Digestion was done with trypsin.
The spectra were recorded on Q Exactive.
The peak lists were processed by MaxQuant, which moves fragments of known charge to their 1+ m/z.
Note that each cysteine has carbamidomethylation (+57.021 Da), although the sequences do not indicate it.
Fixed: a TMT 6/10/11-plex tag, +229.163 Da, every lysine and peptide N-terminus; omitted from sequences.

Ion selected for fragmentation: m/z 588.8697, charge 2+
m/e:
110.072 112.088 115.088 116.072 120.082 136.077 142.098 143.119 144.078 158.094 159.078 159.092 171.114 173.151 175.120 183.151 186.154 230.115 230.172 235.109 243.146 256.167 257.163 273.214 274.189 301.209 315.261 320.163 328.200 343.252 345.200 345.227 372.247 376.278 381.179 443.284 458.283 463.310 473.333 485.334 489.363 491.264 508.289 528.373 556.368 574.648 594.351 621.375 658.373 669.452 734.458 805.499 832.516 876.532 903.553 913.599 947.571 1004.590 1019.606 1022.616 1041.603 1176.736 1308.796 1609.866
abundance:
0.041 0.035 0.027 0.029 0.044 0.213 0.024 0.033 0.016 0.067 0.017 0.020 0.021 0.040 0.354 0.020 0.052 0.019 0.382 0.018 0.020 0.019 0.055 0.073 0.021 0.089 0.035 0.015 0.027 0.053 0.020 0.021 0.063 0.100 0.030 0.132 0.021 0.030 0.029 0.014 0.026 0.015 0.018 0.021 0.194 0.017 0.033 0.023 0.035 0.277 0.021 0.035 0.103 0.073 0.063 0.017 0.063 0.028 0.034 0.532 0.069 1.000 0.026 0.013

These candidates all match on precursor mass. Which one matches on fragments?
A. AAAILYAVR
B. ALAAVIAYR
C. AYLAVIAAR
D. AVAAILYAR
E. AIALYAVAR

A - AAAILYAVR.

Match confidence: 99%
Ions assigned: 112.09 is immonium R-NH3 | 136.08 is immonium Y | 158.09 is y1-NH3+ | 175.12 is y1+ | 230.17 is cleaved tag | 256.17 is int(AAI) | 257.16 is y2-NH3+ | 273.21 is a1+ | 274.19 is y2+ | 301.21 is b1+ | 328.20 is y3-NH3+ | 345.23 is y3+ | 372.25 is b2+ | 443.28 is b3+ | 491.26 is y4-NH3+ | 508.29 is y4+ | 528.37 is a4+ | 556.37 is b4+ | 621.38 is y5+ | 669.45 is b5+ | 734.46 is y6+ | 805.50 is y7+ | 832.52 is b6+ | 876.53 is y8+ | 903.55 is b7+ | 1176.74 is parent+